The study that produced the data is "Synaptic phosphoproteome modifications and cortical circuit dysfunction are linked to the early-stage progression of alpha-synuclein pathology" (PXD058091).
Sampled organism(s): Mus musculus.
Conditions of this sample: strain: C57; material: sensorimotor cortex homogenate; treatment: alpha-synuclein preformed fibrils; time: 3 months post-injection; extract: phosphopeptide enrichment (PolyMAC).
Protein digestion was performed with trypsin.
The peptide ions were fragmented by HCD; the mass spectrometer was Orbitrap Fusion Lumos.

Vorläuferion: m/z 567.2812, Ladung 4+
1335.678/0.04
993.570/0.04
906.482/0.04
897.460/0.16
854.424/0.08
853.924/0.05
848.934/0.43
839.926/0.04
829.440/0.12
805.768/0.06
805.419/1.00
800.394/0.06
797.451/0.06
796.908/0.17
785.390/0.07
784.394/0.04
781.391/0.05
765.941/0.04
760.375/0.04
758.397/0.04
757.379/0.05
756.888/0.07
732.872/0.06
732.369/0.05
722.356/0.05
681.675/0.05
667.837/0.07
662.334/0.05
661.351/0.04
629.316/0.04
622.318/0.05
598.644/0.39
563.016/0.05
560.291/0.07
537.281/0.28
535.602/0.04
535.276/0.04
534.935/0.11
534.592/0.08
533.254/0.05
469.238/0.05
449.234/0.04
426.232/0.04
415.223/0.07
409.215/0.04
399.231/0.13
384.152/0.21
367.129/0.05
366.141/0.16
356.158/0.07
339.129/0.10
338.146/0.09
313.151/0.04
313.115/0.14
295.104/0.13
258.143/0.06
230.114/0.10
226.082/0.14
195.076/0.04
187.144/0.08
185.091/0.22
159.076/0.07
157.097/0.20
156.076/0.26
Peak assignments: 157.097: internal PS-CO, 159.076: internal SA, 185.091: internal PS, 226.082: b2-H2O, 230.114: internal SAA, 258.143: y2-NH3, 313.115: b3-H2O, 313.151: internal PQS, 384.152: b4-H2O, 415.223: y7(2+), 426.232: internal PAKE, 533.254: y4, 537.281: y15(3+), 598.644: y17(3+), 622.318: y18(3+), 661.351: y5, 756.888: y14(2+), 796.908: y15-NH3(2+), 805.419: y15(2+), 829.440: y7, 839.926: y16-H2O(2+), 848.934: y16(2+), 897.460: y17(2+)
Best hit: ENSAAPSPGRPQSASPAKEEQK (0.90)
Theoretical neutral mass: 2265.0986 Da | Share of listed intensity explained: 59% | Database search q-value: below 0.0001 | Source protein: Paralemmin-1 (Palm, Q9Z0P4) | Protein positions: 110-131 | Observed mass: 2265.096 Da | Order not shown by the fragments: E1-A4, G9-S15, P16-A17, E19-K22